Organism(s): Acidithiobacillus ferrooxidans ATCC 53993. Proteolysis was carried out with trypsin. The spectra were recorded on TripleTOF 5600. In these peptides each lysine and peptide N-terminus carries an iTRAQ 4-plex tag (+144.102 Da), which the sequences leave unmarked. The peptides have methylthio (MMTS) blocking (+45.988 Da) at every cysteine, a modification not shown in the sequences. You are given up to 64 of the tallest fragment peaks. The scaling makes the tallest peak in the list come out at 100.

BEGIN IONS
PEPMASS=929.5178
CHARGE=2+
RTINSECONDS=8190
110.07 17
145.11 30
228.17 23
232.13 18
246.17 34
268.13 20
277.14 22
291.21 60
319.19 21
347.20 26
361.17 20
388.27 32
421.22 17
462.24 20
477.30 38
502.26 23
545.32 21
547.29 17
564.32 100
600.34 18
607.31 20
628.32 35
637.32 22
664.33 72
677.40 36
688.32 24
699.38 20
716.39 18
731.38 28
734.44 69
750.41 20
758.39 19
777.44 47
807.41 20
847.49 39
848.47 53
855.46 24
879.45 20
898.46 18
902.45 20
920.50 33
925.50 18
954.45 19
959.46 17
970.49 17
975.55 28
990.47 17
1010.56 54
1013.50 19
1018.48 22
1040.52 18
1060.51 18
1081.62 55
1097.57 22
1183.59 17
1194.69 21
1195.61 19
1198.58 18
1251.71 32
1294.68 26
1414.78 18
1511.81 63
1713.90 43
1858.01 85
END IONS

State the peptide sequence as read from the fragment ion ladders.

The precursor m/z of 929.5178 at charge 2+ translates to a neutral mass of 1857.021 Da.

y series read C-terminus first; origin at water plus a proton (19.018):
y1 291.21: +272.19 = K(+144.10)
y2 477.30: +186.09 = W
y3 564.32: +87.02 = S
y4 677.40: +113.08 = L/I
y ion 1010.56: +333.16 = a gap that could be F + W
y ion 1081.62: +71.06 = A
y ion 1194.69: +113.07 = L/I
y ion 1251.71: +57.02 = G
y ion 1414.78: +163.07 = Y
Last y ion to MH+: 443.25 = a gap that could be L/I + W, after taking off the terminal +144.10

We read the b series from the N-terminus, starting from a proton (1.007):
b2 347.20: +346.19 = a gap that could be A + M, or T + T, after taking off the terminal +144.10
b ion 664.33: +317.13 = a gap that could be M + W
b ion 848.47: +184.14 = a gap that could be A + L/I

From b 347.20, y 1414.78 and the neutral mass: 97.06 = P

Sequence with mass gaps: <gap 346.19>PYGLA<gap 333.16>LSWK. L is written for L/I.

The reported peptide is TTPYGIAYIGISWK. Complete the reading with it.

[iTRAQ4plex]-TT weighs 346.197, for the gap of 346.19.
YIG weighs 333.169, for the gap of 333.16.
Calculated mass 1857.028 Da; observed 1857.021 Da.

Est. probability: 99%
Fragment annotation:
- 564.32: y3
- 664.33: b5
- 734.44: y5
- 1511.81: y12
- 291.21: y1
- 1081.62: y8
- 1010.56: y7
- 848.47: b7
- 777.44: b6
- 477.30: y2
- 677.40: y4
- 920.50: parent-H2O^2+
- 1251.71: y10
- 145.11: cleaved tag
- 347.20: b2
- 502.26: internal-PYGIA
- 1194.69: y9
- 699.38: y11-NH3^2+
- 1414.78: y11
- 547.29: y3-NH3